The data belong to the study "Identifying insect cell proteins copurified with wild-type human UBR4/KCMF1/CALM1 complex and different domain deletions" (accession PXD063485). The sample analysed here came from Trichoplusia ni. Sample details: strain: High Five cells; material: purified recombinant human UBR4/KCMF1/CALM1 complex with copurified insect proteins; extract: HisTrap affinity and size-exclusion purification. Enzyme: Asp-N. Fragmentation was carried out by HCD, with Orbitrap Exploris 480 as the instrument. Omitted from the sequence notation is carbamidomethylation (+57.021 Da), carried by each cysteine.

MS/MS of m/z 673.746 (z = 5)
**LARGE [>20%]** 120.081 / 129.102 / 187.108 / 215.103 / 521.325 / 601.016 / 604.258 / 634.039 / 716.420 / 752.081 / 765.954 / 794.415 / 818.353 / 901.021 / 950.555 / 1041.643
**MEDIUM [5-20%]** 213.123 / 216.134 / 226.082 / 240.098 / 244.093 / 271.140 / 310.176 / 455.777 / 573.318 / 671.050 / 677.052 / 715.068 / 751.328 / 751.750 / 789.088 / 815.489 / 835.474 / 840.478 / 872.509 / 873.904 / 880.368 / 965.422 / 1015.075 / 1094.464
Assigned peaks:
y9: 1041.643
y9^2: 521.325
y12^2 +FKD: 716.420
y13^2 +V: 765.954
y14^2 +V: 815.489
y15^2 +N: 872.509
y16^2 +G: 901.021
y16^3: 601.016
y17^2 +V: 950.555
y17^3: 634.039
y18^2 +E: 1015.075
y18^3: 677.052
y19^3 +N: 715.068
b2 +DV: 215.103
b8: 818.353
b9 +F: 965.422
b10 +E: 1094.464
a2: 187.108
int SK: 216.134
int NE-H2O: 226.082
int NE: 244.093
int VGN: 271.140
immonium F: 120.081
Top hit: DVSKN[+0.9840]GSEFEQNEVGNVVFKDPIAREKSKL
Estimated probability: 80%
Not ruled out: something else, probability 20%
Measured neutral mass: 3363.694 Da